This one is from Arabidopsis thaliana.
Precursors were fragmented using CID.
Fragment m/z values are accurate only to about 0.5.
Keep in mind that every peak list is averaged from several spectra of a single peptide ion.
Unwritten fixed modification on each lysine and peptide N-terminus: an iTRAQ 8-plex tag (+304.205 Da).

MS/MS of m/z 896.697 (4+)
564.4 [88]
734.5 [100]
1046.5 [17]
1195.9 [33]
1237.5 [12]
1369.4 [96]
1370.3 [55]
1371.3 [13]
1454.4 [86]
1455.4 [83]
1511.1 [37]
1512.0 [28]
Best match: WANVYDPDDHWPEPAEYTDMIGLLK (prob. 0.90)
Modified residues: only the fixed ones
Theoretical neutral mass: 3582.7591 Da
Explained intensity: 68%
Cleavages seen: 5 of 24
Order not fixed by the main ion series: W1-Y17, T18-M20, L24-K25
Ions assigned:
y2 564.4
y4 734.5
b17++ 1195.9
b20++ 1369.4
b22++ 1454.4
b23++ 1511.1